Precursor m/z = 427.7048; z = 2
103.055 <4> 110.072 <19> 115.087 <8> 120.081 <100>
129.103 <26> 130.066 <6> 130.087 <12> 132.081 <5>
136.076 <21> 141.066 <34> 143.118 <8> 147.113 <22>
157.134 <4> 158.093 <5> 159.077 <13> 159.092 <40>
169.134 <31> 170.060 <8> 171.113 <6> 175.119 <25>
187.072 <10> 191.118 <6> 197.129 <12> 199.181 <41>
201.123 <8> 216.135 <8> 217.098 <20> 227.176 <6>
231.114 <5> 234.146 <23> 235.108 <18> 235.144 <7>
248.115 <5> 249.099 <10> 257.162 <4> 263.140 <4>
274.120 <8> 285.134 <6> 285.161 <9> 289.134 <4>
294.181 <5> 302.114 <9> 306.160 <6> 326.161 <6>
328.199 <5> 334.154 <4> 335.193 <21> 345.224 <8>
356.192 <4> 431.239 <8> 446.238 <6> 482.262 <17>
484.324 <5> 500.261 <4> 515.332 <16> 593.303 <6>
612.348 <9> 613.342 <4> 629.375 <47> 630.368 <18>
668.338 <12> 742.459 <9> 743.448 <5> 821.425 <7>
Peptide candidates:
- ADWFTSK (near certain, 99%)
Calculated monoisotopic mass: 853.3970 Da | Bonds covered: 5 of 6 | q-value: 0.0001 | Source protein: Protein phosphatase PP2A regulatory subunit A (NCU00488, A7UVV2)
Identified fragments:
imm(F) 120.081
y(1)-H2O 129.103
y(1)-NH3 130.087
y(1) 147.113
a(2) 159.077
imm(W) 159.092
b(2) 187.072
y(2)-H2O 216.135
y(2) 234.146
y(5)-NH3^2 326.161
y(3) 335.193
y(4) 482.262
y(5) 668.338

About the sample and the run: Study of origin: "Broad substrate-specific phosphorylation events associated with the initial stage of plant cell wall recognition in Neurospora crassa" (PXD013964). The origin of the sample is Neurospora crassa. Recorded for this sample: strain: FGSC 2489; genotype: wild type; medium: Vogel's salts, pre-grown on 2% sucrose; treatment: D-galacturonic acid + L-rhamnose; dose: 1 mM each; time: 2 minute. The protein sample was treated with trypsin for digestion. What were the spectra measured on? Q Exactive.